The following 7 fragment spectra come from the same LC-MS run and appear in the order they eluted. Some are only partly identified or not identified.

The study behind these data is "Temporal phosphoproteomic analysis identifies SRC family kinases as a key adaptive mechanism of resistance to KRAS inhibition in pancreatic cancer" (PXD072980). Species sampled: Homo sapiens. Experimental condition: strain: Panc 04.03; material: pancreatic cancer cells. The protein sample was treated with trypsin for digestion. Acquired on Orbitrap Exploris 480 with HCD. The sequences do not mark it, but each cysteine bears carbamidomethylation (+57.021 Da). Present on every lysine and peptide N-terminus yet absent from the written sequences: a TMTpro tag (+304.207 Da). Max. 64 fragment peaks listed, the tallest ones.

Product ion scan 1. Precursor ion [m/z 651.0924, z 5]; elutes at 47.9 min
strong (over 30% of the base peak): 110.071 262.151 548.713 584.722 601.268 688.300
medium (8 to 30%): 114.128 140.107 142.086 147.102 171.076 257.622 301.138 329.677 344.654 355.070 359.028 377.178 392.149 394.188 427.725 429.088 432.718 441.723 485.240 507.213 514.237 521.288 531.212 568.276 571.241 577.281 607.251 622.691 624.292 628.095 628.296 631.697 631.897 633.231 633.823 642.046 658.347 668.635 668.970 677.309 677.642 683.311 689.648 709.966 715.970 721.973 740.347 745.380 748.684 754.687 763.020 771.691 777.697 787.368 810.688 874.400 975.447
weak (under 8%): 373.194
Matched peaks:
  262.15 y2+ +SR
  377.18 y3+ +D
  514.24 y4+ +H
  257.62 y4++
  601.27 y5+ +S
  301.14 y5++
  688.30 y6+ +S
  344.65 y6++
  787.37 y7+ +V
  394.19 y7++
  874.40 y8+ +S
  975.45 y9+ +T
  507.21 y13+++
  521.29 b2+ +SE
  658.35 b3+ +H
  329.68 b3++
  745.38 b4+ +S
  373.19 b4++
  441.72 b5++ +H
  485.24 b6++ +S
  721.97 b15+++
  432.72 b5-H2O++
  577.28 b8-H3PO4++
  633.82 b9-H3PO4++
  110.07 H immonium
Hits:
#1 SEHSHSTT(+79.97)LPRDY(+79.97)STLTSVSSHDSR, probability 40%
#2 SEHSHST(+79.97)TLPRDY(+79.97)STLTSVSSHDSR, probability 30%
#3 SEHSHS(+79.97)TTLPRDY(+79.97)STLTSVSSHDSR, probability 10%
#4 anything else, probability 20%
The doubt is over which residue is modified.

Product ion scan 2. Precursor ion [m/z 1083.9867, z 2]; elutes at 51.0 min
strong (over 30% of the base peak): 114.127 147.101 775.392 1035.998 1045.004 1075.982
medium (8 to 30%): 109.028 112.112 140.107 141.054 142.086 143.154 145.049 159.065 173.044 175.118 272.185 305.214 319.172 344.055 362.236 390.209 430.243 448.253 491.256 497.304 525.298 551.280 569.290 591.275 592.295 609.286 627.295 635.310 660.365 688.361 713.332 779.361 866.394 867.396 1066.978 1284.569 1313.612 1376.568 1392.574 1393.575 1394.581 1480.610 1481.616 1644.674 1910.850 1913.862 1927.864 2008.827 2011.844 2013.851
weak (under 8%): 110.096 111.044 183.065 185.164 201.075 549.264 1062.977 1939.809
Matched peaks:
  175.12 y1+ +R
  319.17 y3+ +GS
  390.21 y4+ +A
  491.26 y5+ +T
  635.31 y7+ +GS
  779.36 y9+ +GS
  866.39 y10+ +S
  1392.57 y14+
  362.24 b1+ +G
  525.30 b2+ +Y
  688.36 b3+ +Y
  775.39 b4+ +S
  497.30 a2+
  660.37 a3+
  305.21 whole tag
  1393.58 y14+ iso1
  1394.58 y14+ iso2
Hits:
#1 GYYSPY(+79.97)SVSGSGSTAGSR, probability 95%

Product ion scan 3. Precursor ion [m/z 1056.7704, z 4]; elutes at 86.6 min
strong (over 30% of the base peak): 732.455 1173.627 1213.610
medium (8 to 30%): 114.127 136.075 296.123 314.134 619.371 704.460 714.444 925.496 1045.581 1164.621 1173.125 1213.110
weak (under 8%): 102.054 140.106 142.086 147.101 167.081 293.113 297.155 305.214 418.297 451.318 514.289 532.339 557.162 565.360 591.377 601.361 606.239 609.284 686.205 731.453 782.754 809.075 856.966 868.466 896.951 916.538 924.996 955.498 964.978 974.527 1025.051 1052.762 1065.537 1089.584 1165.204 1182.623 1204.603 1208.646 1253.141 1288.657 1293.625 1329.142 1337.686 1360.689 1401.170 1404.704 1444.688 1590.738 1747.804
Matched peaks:
  451.32 y1+ +K
  565.36 y2+ +N
  868.47 y5+ +SSE
  955.50 y6+ +S
  1182.62 y8+ +NL
  925.00 y13++
  974.53 y14++ +V
  1025.05 y15++ +T
  1173.13 y18++ +PAQ
  1253.14 y19++ +C
  1288.66 y20++ +A
  1360.69 y22++ +GS
  418.30 b1+ +L
  532.34 b2+ +N
  619.37 b3+ +S
  732.46 b4+ +L
  916.54 b6+ +PS
  1045.58 b7+ +E
  1208.65 b8+ +Y
  1337.69 b9+ +E
  1164.62 y8-H2O+
  601.36 b3-H2O+
  714.44 b4-H2O+
  591.38 a3+
  704.46 a4+
  293.11 int EY
  296.12 int PSE-H2O
  297.16 int PAQ
  314.13 int PSE
  606.24 int PSEYE
  102.05 E immonium
  136.08 Y immonium
  305.21 whole tag
  925.50 y13++ iso1
  1173.63 y18++ iso1
Hits:
#1 LNSLPSEYES(+79.97)GSACPAQTVHYRPINLSSSENK, probability 75%
#2 LNSLPSEYESGS(+79.97)ACPAQTVHYRPINLSSSENK, probability 15%
#3 LNSLPSEY(+79.97)ESGSACPAQTVHYRPINLSSSENK, probability 5%
The doubt is over which residue is modified.

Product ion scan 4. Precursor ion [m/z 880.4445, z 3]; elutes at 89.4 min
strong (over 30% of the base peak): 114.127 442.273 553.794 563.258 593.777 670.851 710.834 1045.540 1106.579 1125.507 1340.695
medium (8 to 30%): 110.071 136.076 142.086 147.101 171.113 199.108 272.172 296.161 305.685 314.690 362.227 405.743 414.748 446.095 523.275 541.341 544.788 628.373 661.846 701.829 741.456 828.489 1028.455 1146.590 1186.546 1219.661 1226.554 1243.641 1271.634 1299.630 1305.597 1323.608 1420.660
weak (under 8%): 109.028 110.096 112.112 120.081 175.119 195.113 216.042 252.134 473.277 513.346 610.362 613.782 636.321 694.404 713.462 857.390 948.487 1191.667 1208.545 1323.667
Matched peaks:
  175.12 y1+ +R
  272.17 y2+ +P
  857.39 y6+
  1028.46 y8+ +GN
  1125.51 y9+ +P
  563.26 y9++
  1226.55 y10+ +T
  613.78 y10++
  1323.61 y11+ +P
  1420.66 y12+ +P
  710.83 y12++
  442.27 b1+ +H
  541.34 b2+ +V
  628.37 b3+ +S
  314.69 b3++
  741.46 b4+ +I
  828.49 b5+ +S
  414.75 b5++
  1106.58 b7+ +YD
  553.79 b7++
  1219.66 b8+ +I
  1208.55 y10-H2O+
  1305.60 y11-H2O+
  701.83 y12-H2O++
  610.36 b3-H2O+
  305.69 b3-H2O++
  362.23 b4-H2O++
  405.74 b5-H2O++
  544.79 b7-H2O++
  513.35 a2+
  713.46 a4+
  1191.67 a8+
  171.11 int PT-CO
  195.11 int PP
  199.11 int PT
  296.16 int PPT
  110.07 H immonium
  136.08 Y immonium
  216.04 Y(ph) immonium
Hits:
#1 HVSISYDIPPTPGNTY(+79.97)QIPR, probability 99%

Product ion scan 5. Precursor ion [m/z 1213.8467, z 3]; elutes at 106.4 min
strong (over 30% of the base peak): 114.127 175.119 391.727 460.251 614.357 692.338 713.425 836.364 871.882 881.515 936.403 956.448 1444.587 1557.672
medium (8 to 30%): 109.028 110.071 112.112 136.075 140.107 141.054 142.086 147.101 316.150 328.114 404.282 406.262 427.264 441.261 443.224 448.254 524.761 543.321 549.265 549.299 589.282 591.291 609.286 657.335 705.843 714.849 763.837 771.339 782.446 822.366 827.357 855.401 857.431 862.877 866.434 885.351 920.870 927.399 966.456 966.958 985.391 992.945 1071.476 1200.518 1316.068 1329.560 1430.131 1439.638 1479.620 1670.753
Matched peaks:
  175.12 y1+ +R
  460.25 y4+ +PST
  591.29 y5+ +M
  692.34 y6+ +T
  855.40 y7+ +Y
  956.45 y8+ +T
  1071.48 y9+ +D
  1200.52 y10+ +E
  1329.56 y11+ +E
  1444.59 y12+ +D
  1557.67 y13+ +I
  1670.75 y14+ +I
  406.26 b1+ +T
  543.32 b2+ +H
  614.36 b3+ +A
  713.43 b4+ +V
  763.84 b11++
  885.35 b12++ +Y(+79.97)
  920.87 b13++ +A
  985.39 b14++ +E
  443.22 y4-NH3+
  927.40 y16-NH3++
  782.45 b5-H3PO4+
  391.73 b5-H3PO4++
  881.52 b6-H3PO4+
  441.26 b6-H3PO4++
  524.76 b7-H2O++
  549.30 b8-H3PO4++
  589.28 b8-H2O++
  657.34 b10-H3PO4++
  714.85 b11-H3PO4++
  836.36 b12-H3PO4++
  871.88 b13-H3PO4++
  936.40 b14-H3PO4++
  992.95 b15-H3PO4++
  316.15 int VSE
  110.07 H immonium
  136.08 Y immonium
Hits:
#1 THAVS(+79.97)VSETDDY(+79.97)AEIIDEEDTYTMPSTR, probability 99%

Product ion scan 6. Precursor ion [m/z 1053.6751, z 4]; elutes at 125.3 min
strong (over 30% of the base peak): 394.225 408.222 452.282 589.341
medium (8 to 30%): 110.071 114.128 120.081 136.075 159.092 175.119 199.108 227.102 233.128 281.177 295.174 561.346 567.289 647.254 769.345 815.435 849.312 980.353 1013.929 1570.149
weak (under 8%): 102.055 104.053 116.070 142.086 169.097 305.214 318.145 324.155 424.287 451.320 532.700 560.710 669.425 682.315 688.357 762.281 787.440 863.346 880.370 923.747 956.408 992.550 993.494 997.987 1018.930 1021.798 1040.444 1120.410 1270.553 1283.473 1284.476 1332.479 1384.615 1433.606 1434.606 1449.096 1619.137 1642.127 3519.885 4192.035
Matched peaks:
  175.12 y1+ +R
  647.25 y5+
  762.28 y6+ +D
  849.31 y7+ +S
  980.35 y8+ +M
  452.28 b1+ +F
  589.34 b2+ +H
  295.17 b2++
  815.44 b4+ +PE
  408.22 b4++
  424.29 a1+
  561.35 a2+
  787.44 a4+
  199.11 int PE-CO
  227.10 int PE
  318.15 int PYG
  324.16 int PEP
  102.06 E immonium
  104.05 M immonium
  110.07 H immonium
  120.08 F immonium
  136.08 Y immonium
  305.21 whole tag
Hits:
#1 FHPEPYGLEDDQRSM(+15.99)GYDDLDY(+79.97)GMMSDY(+79.97)GTAR, probability 40%
#2 FHPEPYGLEDDQRSM(+15.99)GY(+79.97)DDLDYGMMSDY(+79.97)GTAR, probability 20%
#3 FHPEPY(+79.97)GLEDDQRSM(+15.99)GYDDLDYGMMSDY(+79.97)GTAR, probability 15%
#4 FHPEPY(+79.97)GLEDDQRSMGYDDLDYGM(+15.99)MSDY(+79.97)GTAR, probability 10%
#5 anything else, probability 15%
The doubt is over which residue is modified.

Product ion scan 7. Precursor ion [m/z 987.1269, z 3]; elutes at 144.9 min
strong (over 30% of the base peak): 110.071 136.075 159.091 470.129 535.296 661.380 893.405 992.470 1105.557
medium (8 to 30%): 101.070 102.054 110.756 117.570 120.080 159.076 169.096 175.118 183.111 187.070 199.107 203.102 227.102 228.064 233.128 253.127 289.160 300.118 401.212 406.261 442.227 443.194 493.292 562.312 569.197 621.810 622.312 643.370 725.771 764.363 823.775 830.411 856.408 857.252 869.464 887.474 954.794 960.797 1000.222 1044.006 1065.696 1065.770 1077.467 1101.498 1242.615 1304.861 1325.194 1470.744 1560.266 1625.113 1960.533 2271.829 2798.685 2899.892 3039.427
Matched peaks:
  175.12 y1+ +R
  289.16 y3+ +GG
  535.30 y5+ +FV
  764.36 y7+ +ND
  893.41 y8+ +E
  992.47 y9+ +V
  1105.56 y10+ +L
  1242.62 y11+ +H
  621.81 y11++
  406.26 b1+ +T
  493.29 b2+ +S
  856.41 b5+ +S(+79.97)VP
  562.31 b3-H3PO4+
  661.38 b4-H3PO4+
  887.47 b6-H3PO4+
  199.11 int PE-CO
  227.10 int PE
  470.13 int PEY(+79.97)
  569.20 int VPEY(+79.97)
  102.05 E immonium
  110.07 H immonium
  120.08 F immonium
  136.08 Y immonium
  622.31 y11++ iso1
Hits:
#1 TSS(+79.97)VPEY(+79.97)VYNLHLVENDFVGGR, probability 55%
#2 TSS(+79.97)VPEYVY(+79.97)NLHLVENDFVGGR, probability 40%
The doubt is over which residue is modified.